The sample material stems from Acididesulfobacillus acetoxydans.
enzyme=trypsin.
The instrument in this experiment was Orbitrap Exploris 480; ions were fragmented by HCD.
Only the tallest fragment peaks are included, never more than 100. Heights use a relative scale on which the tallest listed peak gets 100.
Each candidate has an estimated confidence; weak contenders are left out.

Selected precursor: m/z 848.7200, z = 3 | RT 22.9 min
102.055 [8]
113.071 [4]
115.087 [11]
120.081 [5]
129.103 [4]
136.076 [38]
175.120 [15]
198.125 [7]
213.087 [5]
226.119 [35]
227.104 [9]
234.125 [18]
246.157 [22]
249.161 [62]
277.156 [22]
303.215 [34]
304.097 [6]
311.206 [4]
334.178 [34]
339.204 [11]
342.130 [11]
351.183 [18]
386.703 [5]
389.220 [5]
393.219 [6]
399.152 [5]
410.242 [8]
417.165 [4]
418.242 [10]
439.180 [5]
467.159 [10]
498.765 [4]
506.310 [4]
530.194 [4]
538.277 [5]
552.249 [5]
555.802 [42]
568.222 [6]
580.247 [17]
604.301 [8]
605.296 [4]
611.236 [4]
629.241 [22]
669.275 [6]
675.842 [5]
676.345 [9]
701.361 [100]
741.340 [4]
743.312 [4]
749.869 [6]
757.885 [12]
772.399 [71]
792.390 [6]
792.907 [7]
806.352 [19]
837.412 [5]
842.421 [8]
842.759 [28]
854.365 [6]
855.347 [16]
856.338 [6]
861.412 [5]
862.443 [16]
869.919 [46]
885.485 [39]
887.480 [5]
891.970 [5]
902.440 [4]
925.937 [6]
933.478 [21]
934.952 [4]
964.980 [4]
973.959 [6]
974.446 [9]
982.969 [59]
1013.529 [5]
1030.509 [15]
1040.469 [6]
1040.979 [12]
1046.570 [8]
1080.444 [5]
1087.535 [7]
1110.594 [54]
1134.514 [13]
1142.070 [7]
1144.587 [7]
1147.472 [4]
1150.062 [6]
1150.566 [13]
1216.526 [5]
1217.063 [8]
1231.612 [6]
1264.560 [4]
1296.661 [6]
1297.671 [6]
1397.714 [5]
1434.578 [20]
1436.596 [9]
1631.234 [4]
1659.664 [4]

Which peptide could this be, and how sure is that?
LYGMDPEPDETGEPQIAPADDKR
Chance of being right: 90%

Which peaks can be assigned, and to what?
Imm-E at 102.055, Imm-Y at 136.076, y1 at 175.120, internal PQ-CO at 198.125, internal DP at 213.087, internal PQ at 226.119, internal PE at 227.104, a2 at 249.161, b2 at 277.156, y2 at 303.215, internal GMD at 304.097, b3 at 334.178, internal PQI at 339.204, internal DPE at 342.130, y6++ at 351.183, y7++ at 386.703, internal PADD at 399.152, internal PQIA at 410.242, internal ETGE at 417.165, y3 at 418.242, internal YGMD at 467.159, y9-NH3++ at 498.765, a5 at 552.249, y10++ at 555.802, b5 at 580.247, internal PDETGE at 629.241, internal PEPDET at 669.275, y6 at 701.361, y7 at 772.399, y16-NH3++ at 861.412, y16++ at 869.919, y8 at 885.485, y17-NH3++ at 925.937, y18-H2O++ at 973.959, y18-NH3++ at 974.446, y18++ at 982.969, y10 at 1110.594, y21++ at 1134.514, b10 at 1147.472, y12 at 1296.661, y12 13C at 1297.671, y13 at 1397.714, b13 at 1434.578

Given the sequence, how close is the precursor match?
The m/z calculates to 848.7235, so the error is -4.1 ppm.

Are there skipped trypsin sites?
1 in total, after K22.